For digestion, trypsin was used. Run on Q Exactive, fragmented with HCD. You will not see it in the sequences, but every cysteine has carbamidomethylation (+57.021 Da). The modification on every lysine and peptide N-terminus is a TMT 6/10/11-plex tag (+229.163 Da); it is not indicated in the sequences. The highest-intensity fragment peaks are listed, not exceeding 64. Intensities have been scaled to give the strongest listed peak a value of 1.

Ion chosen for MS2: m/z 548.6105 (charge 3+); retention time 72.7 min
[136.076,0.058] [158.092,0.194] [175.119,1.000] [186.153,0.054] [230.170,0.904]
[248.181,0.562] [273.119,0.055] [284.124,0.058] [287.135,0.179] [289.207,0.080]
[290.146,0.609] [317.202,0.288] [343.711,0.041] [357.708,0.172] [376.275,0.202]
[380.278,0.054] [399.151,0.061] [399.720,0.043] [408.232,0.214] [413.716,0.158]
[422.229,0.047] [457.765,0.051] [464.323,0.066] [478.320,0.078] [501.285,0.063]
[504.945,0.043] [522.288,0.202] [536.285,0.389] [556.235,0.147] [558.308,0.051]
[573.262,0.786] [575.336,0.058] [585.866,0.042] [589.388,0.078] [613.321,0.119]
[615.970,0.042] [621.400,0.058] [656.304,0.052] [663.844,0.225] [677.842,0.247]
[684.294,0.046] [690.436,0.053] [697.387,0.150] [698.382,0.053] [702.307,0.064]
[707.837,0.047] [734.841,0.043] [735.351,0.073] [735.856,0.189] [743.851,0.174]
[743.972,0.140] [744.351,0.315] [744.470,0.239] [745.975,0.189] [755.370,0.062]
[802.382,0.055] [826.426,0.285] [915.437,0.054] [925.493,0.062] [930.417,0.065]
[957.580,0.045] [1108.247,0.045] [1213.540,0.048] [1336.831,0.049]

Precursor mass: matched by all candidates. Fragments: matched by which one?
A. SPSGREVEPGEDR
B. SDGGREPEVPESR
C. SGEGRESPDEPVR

Selected: A, SPSGREVEPGEDR. A count of matched b and y ions gives 15 for A, 3 for B and 3 for C.

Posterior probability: 99%
What each peak is:
- y1-NH3, 158.092
- y1, 175.119
- tag ion, 230.170
- y2-NH3, 273.119
- EPG internal, 284.124
- y5(2+), 287.135
- a1, 289.207
- y2, 290.146
- b1, 317.202
- b5(2+), 357.708
- PGED internal, 399.151
- b6-NH3(2+), 413.716
- b6(2+), 422.229
- b3, 501.285
- b8(2+), 536.285
- y5-NH3, 556.235
- b4, 558.308
- y5, 573.262
- b10(2+), 613.321
- b11(2+), 677.842
- y6-H2O, 684.294
- b5-NH3, 697.387
- y6, 702.307
- b12(2+), 735.351
- b6-NH3, 826.426
- b7-NH3, 925.493
- y8, 930.417
- y11-NH3, 1213.540